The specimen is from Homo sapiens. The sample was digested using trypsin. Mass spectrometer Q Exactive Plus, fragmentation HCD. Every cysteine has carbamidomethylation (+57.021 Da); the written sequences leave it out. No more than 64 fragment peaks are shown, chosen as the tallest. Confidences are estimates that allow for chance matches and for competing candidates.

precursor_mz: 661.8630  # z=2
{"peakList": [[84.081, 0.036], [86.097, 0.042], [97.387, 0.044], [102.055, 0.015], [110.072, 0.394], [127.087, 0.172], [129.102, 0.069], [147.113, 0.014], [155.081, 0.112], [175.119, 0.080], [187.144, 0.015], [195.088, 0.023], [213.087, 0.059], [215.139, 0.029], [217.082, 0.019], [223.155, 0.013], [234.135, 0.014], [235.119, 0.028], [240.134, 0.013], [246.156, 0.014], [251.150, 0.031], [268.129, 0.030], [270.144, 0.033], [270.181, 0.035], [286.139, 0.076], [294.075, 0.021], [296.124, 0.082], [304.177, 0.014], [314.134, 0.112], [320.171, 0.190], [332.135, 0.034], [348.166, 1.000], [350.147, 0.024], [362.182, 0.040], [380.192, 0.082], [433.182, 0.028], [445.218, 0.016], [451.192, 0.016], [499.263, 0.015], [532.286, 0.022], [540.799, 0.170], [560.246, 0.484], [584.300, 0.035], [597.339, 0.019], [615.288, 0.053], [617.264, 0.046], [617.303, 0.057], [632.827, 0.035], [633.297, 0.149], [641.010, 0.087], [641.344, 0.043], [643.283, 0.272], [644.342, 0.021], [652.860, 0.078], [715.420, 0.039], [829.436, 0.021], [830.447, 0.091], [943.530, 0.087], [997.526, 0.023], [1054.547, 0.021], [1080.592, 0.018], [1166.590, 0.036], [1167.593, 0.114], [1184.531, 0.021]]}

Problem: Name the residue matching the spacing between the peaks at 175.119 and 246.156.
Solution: The residue mass of alanine (A) is 71.037, which matches the gap of 71.037.

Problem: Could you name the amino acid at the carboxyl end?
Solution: That is arginine (R).

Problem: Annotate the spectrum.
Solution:
m/z 175.119: y1 +R
m/z 246.156: y2 +A
m/z 715.420: y6
m/z 830.447: y7 +D
m/z 943.530: y8 +L
m/z 1080.592: y9 +H
m/z 540.799: y9^2+
m/z 597.339: y10^2+ +L
m/z 380.192: b3 +ELH
m/z 532.286: y9-NH3^2+
m/z 362.182: b3-H2O
m/z 102.055: a1
m/z 215.139: a2
m/z 652.860: parent-H2O^2+
m/z 84.081: imm K-NH3
m/z 86.097: imm L/I
m/z 110.072: imm H

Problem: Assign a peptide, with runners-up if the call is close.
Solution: ELHLDNNKLAR
Confidence in the match: confident
Also possible: none in contention

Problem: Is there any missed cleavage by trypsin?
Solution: Missed after K8; count 1.

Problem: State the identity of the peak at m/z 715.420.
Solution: The peak at m/z 715.420 comes from y6, that is, the last 6 residues (NNKLAR), charge 1+.

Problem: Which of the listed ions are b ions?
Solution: b3.

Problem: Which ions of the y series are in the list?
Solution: y1, y2, y6, y7, y8, y9 and y10.